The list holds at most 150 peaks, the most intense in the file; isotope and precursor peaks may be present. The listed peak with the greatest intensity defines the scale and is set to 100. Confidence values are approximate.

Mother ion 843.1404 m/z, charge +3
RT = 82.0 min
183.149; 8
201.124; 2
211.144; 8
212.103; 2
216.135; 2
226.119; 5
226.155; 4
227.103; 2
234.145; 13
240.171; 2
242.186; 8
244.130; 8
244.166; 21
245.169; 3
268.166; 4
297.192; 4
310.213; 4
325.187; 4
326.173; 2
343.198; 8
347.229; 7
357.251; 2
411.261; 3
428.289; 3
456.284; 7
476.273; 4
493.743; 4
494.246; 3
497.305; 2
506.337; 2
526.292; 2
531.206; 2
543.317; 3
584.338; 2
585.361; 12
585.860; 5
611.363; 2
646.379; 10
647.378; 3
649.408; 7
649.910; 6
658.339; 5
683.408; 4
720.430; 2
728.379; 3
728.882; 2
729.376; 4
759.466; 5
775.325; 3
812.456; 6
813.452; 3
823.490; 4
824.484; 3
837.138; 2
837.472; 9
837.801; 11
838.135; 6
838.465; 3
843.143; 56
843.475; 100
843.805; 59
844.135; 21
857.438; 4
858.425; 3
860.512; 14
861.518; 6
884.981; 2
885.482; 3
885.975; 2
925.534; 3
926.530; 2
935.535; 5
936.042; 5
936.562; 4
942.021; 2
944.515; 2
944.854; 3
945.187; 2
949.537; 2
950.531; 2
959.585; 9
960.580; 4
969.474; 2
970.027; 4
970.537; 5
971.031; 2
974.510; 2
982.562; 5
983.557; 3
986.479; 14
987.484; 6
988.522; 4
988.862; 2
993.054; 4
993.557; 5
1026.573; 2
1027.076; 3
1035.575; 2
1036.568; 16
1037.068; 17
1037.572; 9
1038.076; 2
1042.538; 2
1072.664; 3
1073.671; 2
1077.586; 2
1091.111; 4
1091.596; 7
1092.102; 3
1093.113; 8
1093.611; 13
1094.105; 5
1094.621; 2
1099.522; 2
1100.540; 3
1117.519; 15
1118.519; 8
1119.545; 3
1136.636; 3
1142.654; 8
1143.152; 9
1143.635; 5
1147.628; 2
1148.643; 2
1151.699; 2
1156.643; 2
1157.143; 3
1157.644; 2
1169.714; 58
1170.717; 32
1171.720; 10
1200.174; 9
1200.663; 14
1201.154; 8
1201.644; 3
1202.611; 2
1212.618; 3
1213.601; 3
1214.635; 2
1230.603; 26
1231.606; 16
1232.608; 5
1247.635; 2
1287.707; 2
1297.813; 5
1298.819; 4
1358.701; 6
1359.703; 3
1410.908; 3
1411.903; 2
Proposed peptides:
1. KDVLSDAQEMLKPLVTIGLEISK (0.99)
Modifications: none; Chemical formula: C112H195N27O36S; Theoretical neutral mass: 2526.3979 Da; Precursor mass error: +0.6 ppm; Matched intensity: 81%; Protein's organism: Psylliodes chrysocephalus; Neutral mass: 2526.399 Da; Residues the ladder does not order: S22-K23
Peak assignments: int. PL-CO at 183.149; int. LS at 201.124; int. PL at 211.144; a2 at 216.135; b2-H2O at 226.119; int. KP at 226.155; b2-NH3 at 227.103; y2 at 234.145; int. LK at 242.186; b2 at 244.130; int. PLV at 310.213; b3-H2O at 325.187; b3-NH3 at 326.173; b3 at 343.198; y3 at 347.229; int. PLVT at 411.261; a4 at 428.289; b4 at 456.284; y4 at 476.273; b9 2+ at 493.743; b9 2+ iso1 at 494.246; b5-NH3 at 526.292; b5 at 543.317; y11 2+ at 585.361; y11 2+ iso1 at 585.860; y6 at 646.379; y6 iso1 at 647.378; y12 2+ at 649.408; y12 2+ iso1 at 649.910; b6 at 658.339; b13 2+ at 728.379; b13 2+ iso1 at 728.882; b7 at 729.376; y7 at 759.466; precursor-H2O 3+ at 837.138; precursor-NH3 3+ at 837.472; precursor-NH3 3+ iso1 at 837.801; precursor-NH3 3+ iso2 at 838.135; precursor-NH3 3+ iso3 at 838.465; precursor 3+ at 843.143; precursor 3+ iso1 at 843.475; precursor 3+ iso2 at 843.805; precursor 3+ iso3 at 844.135; b8 at 857.438; y8 at 860.512; y8 iso1 at 861.518; b16 2+ at 884.981; b16 2+ iso1 at 885.482; b16 2+ iso2 at 885.975; y17 2+ at 935.535; y17 2+ iso1 at 936.042; y9 at 959.585; b18 2+ at 970.027; b18 2+ iso1 at 970.537; b18 2+ iso2 at 971.031; b9 at 986.479; b9 iso1 at 987.484; y18 2+ at 993.054; y18 2+ iso1 at 993.557; b19 2+ at 1026.573; b19 2+ iso1 at 1027.076; y19 2+ at 1036.568; y19 2+ iso1 at 1037.068; y19 2+ iso2 at 1037.572; y19 2+ iso3 at 1038.076; y10 at 1072.664; y10 iso1 at 1073.671; b20 2+ at 1091.111; y20 2+ at 1093.113; y20 2+ iso1 at 1093.611; y20 2+ iso2 at 1094.105; b10-H2O at 1099.522; b10 at 1117.519; b10 iso1 at 1118.519; y21 2+ at 1142.654; y21 2+ iso1 at 1143.152; b21 2+ at 1147.628; y11-H2O at 1151.699; y11 at 1169.714; y11 iso1 at 1170.717; y11 iso2 at 1171.720; y22 2+ at 1200.174; a11 at 1202.611; b11 at 1230.603; b11 iso1 at 1231.606; b11 iso2 at 1232.608; y12 at 1297.813; y12 iso1 at 1298.819; b12 at 1358.701; b12 iso1 at 1359.703; y13 at 1410.908; y13 iso1 at 1411.903

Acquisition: The material is from Psylliodes chrysocephalus. Sample conditions: material: whole body, adult females (pool of 4). The digesting enzyme was trypsin. Instrument used: Q Exactive. Fragmentation used: HCD.